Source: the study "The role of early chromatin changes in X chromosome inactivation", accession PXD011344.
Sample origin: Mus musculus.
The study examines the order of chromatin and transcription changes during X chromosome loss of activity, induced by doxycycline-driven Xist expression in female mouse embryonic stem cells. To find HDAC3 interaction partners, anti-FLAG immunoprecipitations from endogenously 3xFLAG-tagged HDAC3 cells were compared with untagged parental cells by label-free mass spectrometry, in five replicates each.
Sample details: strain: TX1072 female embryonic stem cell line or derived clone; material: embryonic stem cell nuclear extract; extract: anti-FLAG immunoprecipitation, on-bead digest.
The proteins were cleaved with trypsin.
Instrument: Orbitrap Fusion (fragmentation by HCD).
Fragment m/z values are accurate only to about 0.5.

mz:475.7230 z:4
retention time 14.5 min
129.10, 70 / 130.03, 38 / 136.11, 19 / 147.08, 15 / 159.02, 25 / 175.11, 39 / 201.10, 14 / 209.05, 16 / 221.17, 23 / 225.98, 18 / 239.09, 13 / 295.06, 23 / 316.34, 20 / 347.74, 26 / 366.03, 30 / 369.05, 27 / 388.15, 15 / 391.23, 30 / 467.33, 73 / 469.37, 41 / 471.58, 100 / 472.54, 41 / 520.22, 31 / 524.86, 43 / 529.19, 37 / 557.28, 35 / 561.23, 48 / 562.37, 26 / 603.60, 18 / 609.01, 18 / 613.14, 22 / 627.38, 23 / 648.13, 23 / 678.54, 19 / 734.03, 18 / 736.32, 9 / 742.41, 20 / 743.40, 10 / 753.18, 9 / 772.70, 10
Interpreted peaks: y1 +R at 175.11; y3 +SE at 391.23; y4 +E at 520.22; y5 +Q at 648.13; y9^2 at 603.60; b5^2 at 347.74; b7^2 +KD at 469.37; b4-18 at 561.23; a1 at 129.10; prec-18^4 at 471.58; imm(W) at 159.02
Call: RERHDKDWEQESER
Certainty: 99%
Competing matches: none
Mods: none
Monoisotopic mass: 1898.8619 Da
Error: +0.5 ppm
Protein match: PHD finger protein 3 (Phf3, B2RQG2)
Species: Mus musculus
Measured neutral mass: 1898.863 Da